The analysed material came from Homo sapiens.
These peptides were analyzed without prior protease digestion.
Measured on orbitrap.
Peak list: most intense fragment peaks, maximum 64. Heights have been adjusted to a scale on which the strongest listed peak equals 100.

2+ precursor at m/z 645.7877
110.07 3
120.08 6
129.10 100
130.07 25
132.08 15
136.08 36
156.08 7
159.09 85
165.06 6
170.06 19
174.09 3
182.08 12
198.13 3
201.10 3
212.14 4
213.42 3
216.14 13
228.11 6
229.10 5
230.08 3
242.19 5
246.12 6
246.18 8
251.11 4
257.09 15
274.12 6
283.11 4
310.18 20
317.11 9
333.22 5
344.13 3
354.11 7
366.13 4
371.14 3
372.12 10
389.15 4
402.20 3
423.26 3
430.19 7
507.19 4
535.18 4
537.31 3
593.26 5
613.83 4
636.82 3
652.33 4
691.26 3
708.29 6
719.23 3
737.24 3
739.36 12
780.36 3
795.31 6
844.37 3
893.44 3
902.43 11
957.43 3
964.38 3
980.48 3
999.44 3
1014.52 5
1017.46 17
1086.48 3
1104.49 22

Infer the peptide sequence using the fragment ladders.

In neutral form, the 2+ precursor at m/z 645.7877 has a mass of 1289.561 Da.

Take water plus a proton (19.018) as the start and read the y series from the C-terminus:
y1 182.08: +163.06 = Y
y2 310.18: +128.10 = K
y3 423.26: +113.08 = L/I
y4 537.31: +114.05 = N
y5 652.33: +115.02 = D
y6 739.36: +87.03 = S
y7 902.43: +163.07 = Y
y8 1017.46: +115.03 = D
y9 1104.49: +87.03 = S
What remains between the final y ion and the whole peptide (MH+)? 186.08 = W

b ions, from the N-terminus, starting at a proton (1.007):
b2 274.12: +273.11 = a gap consistent with S + W
b3 389.15: +115.03 = D

The match is the peptide WSDYSDNLKY. Its calculated mass is 1289.556 Da. The masses do not tell L from I, so that choice is not read from the ladders.

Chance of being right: 99%
Ions assigned:
| m/z | ion |
|---|---|
| 136.08 | imm(Y) |
| 159.09 | imm(W) |
| 182.08 | y1 |
| 230.08 | internal DN |
| 242.19 | internal LK |
| 246.12 | a2 |
| 251.11 | internal YS |
| 274.12 | b2 |
| 310.18 | y2 |
| 317.11 | internal SDN |
| 366.13 | internal SDY |
| 371.14 | b3-H2O |
| 389.15 | b3 |
| 423.26 | y3 |
| 430.19 | internal SDNL |
| 537.31 | y4 |
| 652.33 | y5 |
| 739.36 | y6 |
| 902.43 | y7 |
| 964.38 | b8-NH3 |
| 999.44 | y8-H2O |
| 1017.46 | y8 |
| 1086.48 | y9-H2O |
| 1104.49 | y9 |